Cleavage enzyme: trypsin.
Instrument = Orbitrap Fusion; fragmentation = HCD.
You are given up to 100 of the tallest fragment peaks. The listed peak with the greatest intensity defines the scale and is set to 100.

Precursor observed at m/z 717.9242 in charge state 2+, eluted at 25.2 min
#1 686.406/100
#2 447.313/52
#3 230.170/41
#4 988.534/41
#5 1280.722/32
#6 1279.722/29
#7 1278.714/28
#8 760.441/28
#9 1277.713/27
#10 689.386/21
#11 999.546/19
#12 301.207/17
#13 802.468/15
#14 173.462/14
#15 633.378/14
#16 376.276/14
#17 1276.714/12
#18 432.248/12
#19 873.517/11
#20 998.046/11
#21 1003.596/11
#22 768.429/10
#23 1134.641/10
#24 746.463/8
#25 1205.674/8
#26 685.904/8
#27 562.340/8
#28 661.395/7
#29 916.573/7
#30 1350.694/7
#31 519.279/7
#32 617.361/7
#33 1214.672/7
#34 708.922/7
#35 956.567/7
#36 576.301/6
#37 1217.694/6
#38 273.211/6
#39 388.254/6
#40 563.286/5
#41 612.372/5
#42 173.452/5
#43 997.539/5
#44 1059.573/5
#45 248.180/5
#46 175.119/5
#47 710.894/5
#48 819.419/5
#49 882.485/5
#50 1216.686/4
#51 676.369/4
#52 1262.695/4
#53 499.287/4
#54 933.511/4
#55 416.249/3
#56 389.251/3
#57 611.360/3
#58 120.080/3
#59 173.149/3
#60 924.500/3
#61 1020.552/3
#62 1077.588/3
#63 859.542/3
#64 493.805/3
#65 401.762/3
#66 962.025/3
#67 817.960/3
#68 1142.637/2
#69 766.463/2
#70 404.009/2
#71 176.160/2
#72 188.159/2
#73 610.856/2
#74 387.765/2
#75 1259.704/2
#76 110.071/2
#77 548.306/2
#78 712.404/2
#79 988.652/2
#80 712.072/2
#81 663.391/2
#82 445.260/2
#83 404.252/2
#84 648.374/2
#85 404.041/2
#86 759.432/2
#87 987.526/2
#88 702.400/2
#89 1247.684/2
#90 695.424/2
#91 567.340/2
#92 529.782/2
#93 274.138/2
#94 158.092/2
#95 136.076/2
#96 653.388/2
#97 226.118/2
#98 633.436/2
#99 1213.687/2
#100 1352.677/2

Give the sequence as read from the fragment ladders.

The 2+ precursor at m/z 717.9242 corresponds to a neutral mass of 1433.834 Da.

y ions read from the C-terminal end; the starting point is water plus a proton (19.018):
y1 376.276: +357.258 = K(+229.16)
y2 447.313: +71.037 = A
y3 562.340: +115.027 = D
y4 633.378: +71.038 = A
y5 746.463: +113.085 = L/I
y6 859.542: +113.079 = L/I
y7 916.573: +57.031 = G
y8 1003.596: +87.023 = S
y9 1134.641: +131.045 = M
From the end of the y ladder to the whole peptide (MH+): 300.20 = A with the terminal +229.16

The b series is read from the N-terminus and starts from a proton (1.007):
b1 301.207: +300.200 = A with the terminal +229.16
b2 432.248: +131.041 = M
b3 519.279: +87.031 = S
b4 576.301: +57.022 = G
b5 689.386: +113.085 = L/I
b6 802.468: +113.082 = L/I
b 988.534: +186.066 = maybe W, or A + D, or E + G; order not shown
b 1059.573: +71.039 = A
MH+ - H2O - last b ion: 357.26 = K(+229.16)

Peptide match (tmt)-AMSGLIADAK(tmt); calc. mass 1433.832 Da. Note that the steps do not separate L from I.

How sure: high, 99%
Peak assignments: 230.17 intact tag | 273.21 a1 | 301.21 b1 | 376.28 y1 | 404.25 a2 | 432.25 b2 | 447.31 y2 | 519.28 b3 | 548.31 a4 | 562.34 y3 | 576.30 b4 | 633.38 y4 | 661.40 a5 | 689.39 b5 | 708.92 prec-H2O^2 | 746.46 y5 | 802.47 b6 | 859.54 y6 | 916.57 y7 | 988.53 b8 | 1003.60 y8 | 1059.57 b9 | 1134.64 y9